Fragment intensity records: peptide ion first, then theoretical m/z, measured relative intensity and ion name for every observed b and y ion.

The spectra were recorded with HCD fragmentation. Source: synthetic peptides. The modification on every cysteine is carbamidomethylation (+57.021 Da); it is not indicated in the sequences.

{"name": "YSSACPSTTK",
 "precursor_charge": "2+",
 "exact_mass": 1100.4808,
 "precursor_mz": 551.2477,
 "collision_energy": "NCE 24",
 "MZ": [147.1128,248.1605,251.1026,338.1347,347.1654,349.2082,409.1718,426.2000,436.2402,469.7160,533.2930,569.2025,693.3236,753.2872,764.3607,851.3928,938.4247,955.3826],
 "int": [33,57,477,39,65,26,55,184,13,64,567,100,389,10,222,999,379,10],
 "ann": ["y1","y2","b2","b3","y6(2+)","y3","b4","y8(2+)","y4","y9(2+)","y5","b5","y6","b7","y7","y8","y9","b9"]}

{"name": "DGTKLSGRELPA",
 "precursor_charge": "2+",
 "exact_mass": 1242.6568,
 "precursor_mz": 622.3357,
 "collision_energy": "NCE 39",
 "MZ": [173.0557,187.1077,274.1034,300.1918,402.1983,408.2221,472.7434,485.7876,515.2824,529.2855,536.3115,564.8222,577.8118,585.3355,602.3144,642.3569,729.3890,815.4370,842.4730,944.4796,970.5680,1057.5636,1071.6157,1128.6372],
 "int": [72,999,79,32,58,41,74,56,326,51,12,31,16,24,20,184,950,20,968,72,148,66,17,9],
 "ann": ["b2","y2","b3","y3","b4","b8(2+)","b9(2+)","y9(2+)","b5","b10(2+)","y10(2+)","y11(2+)","b11(2+)","y5","b6","y6","y7","b8","y8","b9","y9","b10","y10","y11"]}

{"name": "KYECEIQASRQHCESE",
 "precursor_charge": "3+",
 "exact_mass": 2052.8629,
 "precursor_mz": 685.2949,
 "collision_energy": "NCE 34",
 "MZ": [148.0604,235.0925,292.1656,421.2082,524.1657,555.2502,581.2388,633.3008,661.2246,672.8017,697.3301,710.2814,737.3230,765.8596,817.3383,823.3655,845.8749,881.8596,945.3843,963.3912,1032.4164,1103.4535,1231.5121],
 "int": [813,578,338,307,292,410,104,350,260,138,484,597,146,999,366,460,237,512,249,499,480,685,421],
 "ann": ["y1","y2","b2","b3","y4","b9(2+)","b4","b10(2+)","y5","y11(2+)","b11(2+)","b5","y12(2+)","b12(2+)","y13(2+)","b6","b13(2+)","y14(2+)","y7","y15(2+)","y8","y9","y10"]}

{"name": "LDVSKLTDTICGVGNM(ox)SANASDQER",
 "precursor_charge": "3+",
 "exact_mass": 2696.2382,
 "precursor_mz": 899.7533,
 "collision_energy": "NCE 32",
 "MZ": [175.1190,229.1183,304.1616,415.2187,432.2201,487.2637,543.3137,547.2471,634.2791,656.3978,697.8019,705.3162,757.4454,819.3591,872.4724,890.3962,973.5201,977.4283,1086.6041,1238.5066,1295.5281,1303.6562],
 "int": [606,352,169,96,635,85,152,321,683,306,138,658,168,978,268,852,346,999,267,125,495,169],
 "ann": ["y1","b2","y2","b4","y3","b9(2+)","b5","y4","y5","b6","y13(2+)","y6","b7","y7","b8","y8","b9","y9","b10","y11","y12","b12"]}

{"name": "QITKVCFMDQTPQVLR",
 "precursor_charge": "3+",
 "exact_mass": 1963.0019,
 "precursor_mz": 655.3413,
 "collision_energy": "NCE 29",
 "MZ": [175.1190,242.1499,288.2030,306.6950,343.1976,387.2714,515.3300,562.2674,612.3828,811.4131,841.4890,861.9370,956.5160,1087.5564,1123.5275,1493.7239],
 "int": [78,59,42,312,16,57,61,24,999,18,163,95,247,61,21,13],
 "ann": ["y1","b2","y2","y5(2+)","b3","y3","y4","b9(2+)","y5","y13(2+)","y7","y14(2+)","y8","y9","b9","y12"]}

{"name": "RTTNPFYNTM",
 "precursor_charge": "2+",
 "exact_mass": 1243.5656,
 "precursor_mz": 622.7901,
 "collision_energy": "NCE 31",
 "MZ": [150.0583,251.1060,258.1561,285.6534,359.1876,365.1489,440.7192,473.2467,497.7407,528.2123,548.2645,570.2994,717.3679,772.3334,880.4312,994.4741,1095.5217],
 "int": [242,413,9,182,98,51,34,999,15,32,163,51,907,50,792,548,69],
 "ann": ["y1","y2","b2","b5(2+)","b6(2+)","y3","b7(2+)","b4","b8(2+)","y4","b9(2+)","b5","b6","y6","b7","b8","b9"]}

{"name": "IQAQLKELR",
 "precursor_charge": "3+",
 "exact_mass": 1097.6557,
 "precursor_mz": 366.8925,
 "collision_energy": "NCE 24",
 "MZ": [175.1190,209.1264,242.1499,273.1739,288.2030,313.1870,329.7159,393.7452,417.2456,429.2638,441.2456,493.2931,545.3406,554.3297,658.4246,786.4832,857.5203],
 "int": [69,7,87,17,278,28,49,67,220,999,17,701,258,5,294,115,17],
 "ann": ["y1","y3(2+)","b2","y4(2+)","y2","b3","y5(2+)","y6(2+)","y3","y7(2+)","b4","y8(2+)","y4","b5","y5","y6","y7"]}

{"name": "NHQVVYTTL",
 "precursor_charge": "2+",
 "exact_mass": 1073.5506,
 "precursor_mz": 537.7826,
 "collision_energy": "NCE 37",
 "MZ": [132.1019,233.1496,252.1091,380.1677,479.2361,578.3045,741.3679],
 "int": [615,541,950,833,999,643,143],
 "ann": ["y1","y2","b2","b3","b4","b5","b6"]}

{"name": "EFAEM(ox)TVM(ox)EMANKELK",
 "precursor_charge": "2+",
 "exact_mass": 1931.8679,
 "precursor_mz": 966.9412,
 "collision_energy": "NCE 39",
 "MZ": [147.1128,260.1969,277.1183,348.1554,389.2395,477.1980,631.3774,702.4145],
 "int": [507,355,999,647,266,267,274,383],
 "ann": ["y1","y2","b2","b3","y3","b4","y5","y6"]}